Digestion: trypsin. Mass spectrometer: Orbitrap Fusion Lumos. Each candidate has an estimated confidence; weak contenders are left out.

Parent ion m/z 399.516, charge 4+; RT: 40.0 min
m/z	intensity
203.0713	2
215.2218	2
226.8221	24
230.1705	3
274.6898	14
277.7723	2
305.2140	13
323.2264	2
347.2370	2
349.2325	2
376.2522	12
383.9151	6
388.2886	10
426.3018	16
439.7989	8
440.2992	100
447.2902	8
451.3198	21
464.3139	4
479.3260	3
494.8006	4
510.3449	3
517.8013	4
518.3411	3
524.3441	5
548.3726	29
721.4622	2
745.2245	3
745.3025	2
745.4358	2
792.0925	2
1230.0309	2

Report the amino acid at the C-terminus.
Residue: lysine (K).

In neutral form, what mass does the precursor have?
In daltons, 1594.035, from (m/z − 1.00728) × 4.

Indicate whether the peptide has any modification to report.
Yes, this peptide carries a TMTpro tag on the N-terminus, a TMTpro tag on K3 and a TMTpro tag on K7.

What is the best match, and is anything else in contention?
(tmtpro)-AAK(tmtpro)PAPK(tmtpro) (prob. 98%)

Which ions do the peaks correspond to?
b3^2 440.30, y2 548.37, y1 451.32, y2^2 274.69, intact tag 305.21, b1 376.25, b2 447.29, b5^2 524.34

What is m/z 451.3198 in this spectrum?
mz=451.3198; ion=y1; description=the last residue (K), charge 1+

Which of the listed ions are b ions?
b1, b2, b3 and b5.